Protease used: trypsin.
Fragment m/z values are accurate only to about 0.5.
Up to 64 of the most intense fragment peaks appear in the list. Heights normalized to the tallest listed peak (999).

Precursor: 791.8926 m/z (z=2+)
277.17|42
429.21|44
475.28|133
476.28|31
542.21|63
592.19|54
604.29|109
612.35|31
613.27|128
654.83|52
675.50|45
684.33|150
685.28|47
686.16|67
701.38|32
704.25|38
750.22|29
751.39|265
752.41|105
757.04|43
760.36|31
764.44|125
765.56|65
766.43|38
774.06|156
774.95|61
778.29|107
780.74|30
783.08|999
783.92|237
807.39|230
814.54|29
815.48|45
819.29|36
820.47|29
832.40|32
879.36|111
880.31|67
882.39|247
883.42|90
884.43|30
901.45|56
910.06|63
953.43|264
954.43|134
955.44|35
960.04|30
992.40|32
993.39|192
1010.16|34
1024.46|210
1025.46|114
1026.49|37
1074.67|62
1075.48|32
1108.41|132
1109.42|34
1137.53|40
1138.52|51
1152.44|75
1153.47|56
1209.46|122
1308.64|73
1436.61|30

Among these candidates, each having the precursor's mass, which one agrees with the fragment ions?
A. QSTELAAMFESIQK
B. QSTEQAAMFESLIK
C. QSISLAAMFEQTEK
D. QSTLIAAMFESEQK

Choice A (QSTELAAMFESIQK). The counts of b and y ions that match are 13 for A, 3 for B, 2 for C and 5 for D.

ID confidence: 99%
Fragment assignments: 429.21 b(4)-NH3, 475.28 y(4), 476.28 y(4) 13C, 542.21 b(5)-NH3, 604.29 y(5), 612.35 b(6)-H2O, 613.27 b(6)-NH3, 684.33 b(7)-NH3 or y(12)^2, 701.38 b(7), 751.39 y(6), 752.41 y(6) 13C, 783.08 precursor-H2O^2, 832.40 b(8), 882.39 y(7), 883.42 y(7) 13C, 953.43 y(8), 954.43 y(8) 13C, 1024.46 y(9), 1025.46 y(9) 13C, 1108.41 b(10), 1109.42 b(10) 13C, 1137.53 y(10), 1308.64 b(12), 1436.61 b(13)